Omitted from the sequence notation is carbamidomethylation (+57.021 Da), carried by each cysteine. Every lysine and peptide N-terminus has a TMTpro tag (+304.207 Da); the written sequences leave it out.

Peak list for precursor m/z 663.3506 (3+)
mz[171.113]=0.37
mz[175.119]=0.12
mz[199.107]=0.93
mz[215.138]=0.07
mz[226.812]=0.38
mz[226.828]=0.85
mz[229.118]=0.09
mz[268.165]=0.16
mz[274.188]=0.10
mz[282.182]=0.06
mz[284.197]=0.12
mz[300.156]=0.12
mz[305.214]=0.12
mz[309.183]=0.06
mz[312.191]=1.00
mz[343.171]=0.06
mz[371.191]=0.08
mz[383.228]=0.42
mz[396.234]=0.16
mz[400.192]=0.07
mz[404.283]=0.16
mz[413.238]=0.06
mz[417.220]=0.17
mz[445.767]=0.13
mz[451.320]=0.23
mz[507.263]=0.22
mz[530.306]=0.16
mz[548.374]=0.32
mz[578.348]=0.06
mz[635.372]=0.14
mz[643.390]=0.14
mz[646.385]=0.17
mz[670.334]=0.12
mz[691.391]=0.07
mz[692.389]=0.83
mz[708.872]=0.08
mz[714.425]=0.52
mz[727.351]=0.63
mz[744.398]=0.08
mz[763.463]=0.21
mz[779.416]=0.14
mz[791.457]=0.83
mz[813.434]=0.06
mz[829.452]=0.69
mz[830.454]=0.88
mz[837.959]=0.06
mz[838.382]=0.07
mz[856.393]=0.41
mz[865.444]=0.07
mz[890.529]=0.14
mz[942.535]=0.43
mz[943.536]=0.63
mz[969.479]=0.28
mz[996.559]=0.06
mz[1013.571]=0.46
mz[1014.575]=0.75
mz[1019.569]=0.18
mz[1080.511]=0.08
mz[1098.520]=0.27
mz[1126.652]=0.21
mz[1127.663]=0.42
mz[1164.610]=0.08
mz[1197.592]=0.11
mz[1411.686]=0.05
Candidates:
* VSSGGVVELEGYFNAR, probability 99%
Mods: only the fixed ones; Elemental formula: C82[13C]7H139N21[15N]2O28; Error: -1.8 ppm; Matched intensity: 30%; Bonds covered: 12 of 15; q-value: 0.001; Protein match: Uncharacterized protein (Bd2443, Q6MKF1); Protein positions: 70-85; Taxon: Bdellovibrio bacteriovorus; Measured neutral mass: 1987.030 Da; Cleavage: one end was not made by the enzyme; Order not fixed by the main ion series: F13-A15
Marked peaks: 175.119: y1+; 300.156: internal-LEG; 305.214: intact tag; 343.171: y3-NH3+; 404.283: b1+; 507.263: y4+; 578.348: b3+; 635.372: b4+; 670.334: y5+; 692.389: b5+; 727.351: y6+; 763.463: a6+; 791.457: b6+; 838.382: y7-H2O+; 856.393: y7+; 890.529: b7+; 969.479: y8+; 1019.569: b8+; 1080.511: y9-H2O+; 1098.520: y9+; 1197.592: y10+

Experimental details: Digestion enzyme: trypsin. The measurements were made on Orbitrap Fusion Lumos.